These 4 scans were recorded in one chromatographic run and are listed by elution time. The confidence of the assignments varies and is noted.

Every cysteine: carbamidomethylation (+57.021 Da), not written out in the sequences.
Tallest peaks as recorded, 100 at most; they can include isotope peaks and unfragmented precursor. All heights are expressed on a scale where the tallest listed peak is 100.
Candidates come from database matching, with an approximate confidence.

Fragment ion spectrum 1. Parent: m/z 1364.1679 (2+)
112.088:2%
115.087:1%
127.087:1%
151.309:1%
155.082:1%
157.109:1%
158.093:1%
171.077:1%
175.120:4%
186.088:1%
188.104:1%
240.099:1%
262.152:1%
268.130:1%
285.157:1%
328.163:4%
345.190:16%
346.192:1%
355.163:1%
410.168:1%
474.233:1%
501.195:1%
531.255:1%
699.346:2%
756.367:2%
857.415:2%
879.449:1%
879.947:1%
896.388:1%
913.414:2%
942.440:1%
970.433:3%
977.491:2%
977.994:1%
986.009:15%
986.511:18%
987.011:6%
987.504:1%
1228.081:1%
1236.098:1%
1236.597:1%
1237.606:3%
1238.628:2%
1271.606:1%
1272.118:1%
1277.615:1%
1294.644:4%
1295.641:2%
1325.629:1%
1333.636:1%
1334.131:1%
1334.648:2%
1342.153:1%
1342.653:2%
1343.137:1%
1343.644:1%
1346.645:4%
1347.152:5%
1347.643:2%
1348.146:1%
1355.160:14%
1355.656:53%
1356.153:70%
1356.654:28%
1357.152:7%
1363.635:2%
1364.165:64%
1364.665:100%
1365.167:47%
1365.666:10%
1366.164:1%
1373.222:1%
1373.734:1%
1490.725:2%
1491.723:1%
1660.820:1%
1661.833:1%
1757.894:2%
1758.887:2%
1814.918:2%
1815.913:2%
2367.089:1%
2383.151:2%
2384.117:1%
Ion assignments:
| m/z | ion |
|---|---|
| 1364.665 | precursor++ M+1 |
| 1356.153 | precursor-NH3++ M+1 |
| 1364.165 | precursor++ |
| 1355.656 | precursor-NH3++ |
| 1365.167 | precursor++ M+2 |
| 1356.654 | precursor-NH3++ M+2 |
| 986.511 | y21++ M+1 |
| 345.190 | y3 |
| 986.009 | y21++ |
| 1355.160 | precursor-H2O++ |
| 1365.666 | precursor++ M+3 |
| 1357.152 | precursor-NH3++ M+3 |
| 987.011 | y21++ M+2 |
| 328.163 | y3-NH3 |
| 175.120 | y1 |
| 1294.644 | y14 |
| 970.433 | b11 |
| 1814.918 | y20 |
| 1815.913 | y20 M+1 |
| 699.346 | y7 |
| 756.367 | y8 |
| 1757.894 | y19 |
| 913.414 | b10 |
| 1758.887 | y19 M+1 |
| 112.088 | Imm-R-NH3 |
| 2383.151 | b27 |
| 857.415 | y9 |
| 1295.641 | y14 M+1 |
| 158.093 | a2 |
| 346.192 | y3 M+1 |
| 127.087 | internal GP-CO |
| 1236.597 | y27++ M+1 |
| 171.077 | internal P(ox)G |
| 474.233 | y4 |
| 410.168 | b5-NH3 |
| 896.388 | b10-NH3 |
| 942.440 | a11 |
| 531.255 | y5 |
| 1660.820 | y18 |
| 1236.098 | y27++ |
| 987.504 | y21++ M+3 |
| 879.947 | y19++ M+1 |
| 501.195 | internal P(ox)GASGD |
| 879.449 | y19++ |
| 268.130 | internal GPP(ox) |
| 186.088 | b2 |
| 240.099 | b3-NH3 |
| 1277.615 | y14-NH3 |
| 1661.833 | y18 M+1 |
| 355.163 | internal PAGE |
| 155.082 | internal GP |
| 157.109 | y1-H2O |
Sequences that fit: {"QGAP(ox)GASGDRGPP(ox)GPVGPP(ox)GLTGPAGEP(ox)GR": "fair"}

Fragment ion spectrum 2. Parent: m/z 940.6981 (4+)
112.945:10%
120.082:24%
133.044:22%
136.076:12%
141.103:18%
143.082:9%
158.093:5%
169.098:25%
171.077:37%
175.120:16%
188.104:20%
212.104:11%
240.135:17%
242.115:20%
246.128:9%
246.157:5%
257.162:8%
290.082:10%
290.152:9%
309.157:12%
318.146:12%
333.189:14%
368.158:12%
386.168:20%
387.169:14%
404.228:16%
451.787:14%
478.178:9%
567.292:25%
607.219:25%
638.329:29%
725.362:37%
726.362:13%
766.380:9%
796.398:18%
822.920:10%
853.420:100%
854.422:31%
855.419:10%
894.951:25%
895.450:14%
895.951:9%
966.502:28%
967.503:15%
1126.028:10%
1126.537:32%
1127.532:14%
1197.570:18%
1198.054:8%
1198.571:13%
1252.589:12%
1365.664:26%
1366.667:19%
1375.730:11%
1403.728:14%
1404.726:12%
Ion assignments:
| m/z | ion |
|---|---|
| 853.420 | y9 |
| 171.077 | internal P(ox)G |
| 725.362 | y7 |
| 1126.537 | y11 |
| 854.422 | y9 M+1 |
| 638.329 | y6 |
| 966.502 | y10 |
| 894.951 | b20++ |
| 169.098 | internal PA |
| 607.219 | internal P(ox)GFCE |
| 567.292 | y5 |
| 120.082 | Imm-F |
| 133.044 | Imm-C(cam) |
| 242.115 | internal P(ox)GA |
| 386.168 | b5 |
| 141.103 | internal PA-CO |
| 796.398 | y8 |
| 1197.570 | y12 |
| 240.135 | internal PAA |
| 404.228 | y4 |
| 175.120 | y1 |
| 967.503 | y10 M+1 |
| 895.450 | b20++ M+1 |
| 1127.532 | y11 M+1 |
| 333.189 | y3 |
| 726.362 | y7 M+1 |
| 1198.571 | y12 M+1 |
| 136.076 | Imm-Y |
| 368.158 | b5-H2O |
| 1252.589 | b14 |
| 318.146 | internal P(ox)GF |
| 855.419 | y9 M+2 |
| 290.082 | internal CE |
| 143.082 | internal AA |
| 895.951 | b20++ M+2 |
| 478.178 | internal P(ox)GFC |
| 1198.054 | b25++ |
| 158.093 | y1-NH3 |
| 246.157 | y2 |
Sequences that fit: {"GSP(ox)GAP(ox)GEAGRP(ox)GLP(ox)GPVGLP(ox)GFCEPAACLGASAYASAR": "speculative"}

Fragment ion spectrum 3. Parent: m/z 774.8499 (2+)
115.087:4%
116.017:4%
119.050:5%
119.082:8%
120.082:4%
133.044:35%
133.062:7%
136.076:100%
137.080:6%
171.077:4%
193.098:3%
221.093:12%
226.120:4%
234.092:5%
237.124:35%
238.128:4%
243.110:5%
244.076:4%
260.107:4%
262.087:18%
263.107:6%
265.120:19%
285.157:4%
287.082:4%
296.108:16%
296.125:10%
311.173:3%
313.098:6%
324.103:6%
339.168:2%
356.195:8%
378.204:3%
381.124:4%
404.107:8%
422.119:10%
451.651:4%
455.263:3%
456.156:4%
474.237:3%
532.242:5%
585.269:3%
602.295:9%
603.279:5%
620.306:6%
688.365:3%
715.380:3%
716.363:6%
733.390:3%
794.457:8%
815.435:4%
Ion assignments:
| m/z | ion |
|---|---|
| 136.076 | Imm-Y |
| 133.044 | Imm-C(cam) |
| 237.124 | a2 |
| 265.120 | b2 |
| 262.087 | internal CT |
| 296.108 | internal CY-CO |
| 221.093 | internal YG |
| 296.125 | y3 |
| 422.119 | internal CTC |
| 602.295 | b6-H2O |
| 356.195 | internal LGNA |
| 404.107 | internal CTC-H2O |
| 133.062 | y2 |
| 716.363 | b7-NH3 |
| 137.080 | Imm-Y M+1 |
| 620.306 | b6 |
| 324.103 | internal CY |
| 234.092 | internal CT-CO |
| 243.110 | internal GNA |
| 532.242 | b5-NH3 |
| 603.279 | b6-NH3 |
| 456.156 | y4 |
| 244.076 | internal CT-H2O |
| 815.435 | b8-NH3 |
| 381.124 | internal CYG |
| 238.128 | a2 M+1 |
| 260.107 | internal VC |
| 285.157 | internal LGN |
| 474.237 | internal LVCT |
| 733.390 | b7 |
| 715.380 | b7-H2O |
| 193.098 | internal YG-CO |
| 378.204 | b3 |
Sequences that fit: {"TYLGNALVCTCYGG": "firm"}
Bond coverage: 7 of 13
From protein: Fibronectin (FN1, P02751)

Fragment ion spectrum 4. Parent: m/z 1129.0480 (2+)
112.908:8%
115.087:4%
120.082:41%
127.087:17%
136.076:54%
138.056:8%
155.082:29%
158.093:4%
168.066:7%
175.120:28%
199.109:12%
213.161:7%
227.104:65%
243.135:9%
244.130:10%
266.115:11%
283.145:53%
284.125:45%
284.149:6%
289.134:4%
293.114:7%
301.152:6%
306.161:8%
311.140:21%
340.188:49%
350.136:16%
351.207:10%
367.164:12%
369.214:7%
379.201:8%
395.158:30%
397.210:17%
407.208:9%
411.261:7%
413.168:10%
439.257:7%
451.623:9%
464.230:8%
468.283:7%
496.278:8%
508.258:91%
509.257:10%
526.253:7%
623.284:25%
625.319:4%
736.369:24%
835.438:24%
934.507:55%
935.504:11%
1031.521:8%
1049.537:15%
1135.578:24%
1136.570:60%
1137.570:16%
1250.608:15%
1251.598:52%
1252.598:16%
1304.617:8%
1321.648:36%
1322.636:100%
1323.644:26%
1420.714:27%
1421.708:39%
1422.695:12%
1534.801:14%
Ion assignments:
| m/z | ion |
|---|---|
| 1322.636 | y12 |
| 508.258 | y4 |
| 227.104 | internal PE |
| 1136.570 | y10 |
| 934.507 | y8 |
| 136.076 | Imm-Y |
| 283.145 | a2 |
| 1251.598 | y11 |
| 340.188 | internal PEL |
| 284.125 | internal EGP |
| 120.082 | Imm-F |
| 1421.708 | y13 |
| 155.082 | internal GP |
| 175.120 | y1 |
| 1323.644 | y12 M+1 |
| 623.284 | y5 |
| 835.438 | y7 |
| 736.369 | y6 |
| 311.140 | b2 |
| 397.210 | internal GPEL |
| 127.087 | internal GP-CO |
| 1137.570 | y10 M+1 |
| 350.136 | internal YEG |
| 1252.598 | y11 M+1 |
| 1049.537 | y9 |
| 1534.801 | y14 |
| 199.109 | internal PE-CO |
| 266.115 | internal EGP-H2O |
| 935.504 | y8 M+1 |
| 509.257 | y4 M+1 |
| 413.168 | internal EGPE |
| 407.208 | y3 |
| 243.135 | internal EL |
| 1304.617 | y12-H2O |
| 306.161 | y2 |
| 1031.521 | y9-H2O |
| 293.114 | internal YE |
| 439.257 | internal PELV |
| 213.161 | internal LV |
| 284.149 | a2 M+1 |
| 625.319 | internal PELVAD |
| 289.134 | y2-NH3 |
| 158.093 | y1-NH3 |
Sequences that fit: {"FYEGPELVADSN(deam)VVLDTTMR": "firm"}
Bond coverage: 15 of 19
From protein: Cartilage oligomeric matrix protein (COMP, P49747)

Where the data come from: Biological source: Homo sapiens. Conditions of this sample: material: articular cartilage; extract: deep zone. The peptides result from digestion with trypsin. Data acquired on Q Exactive.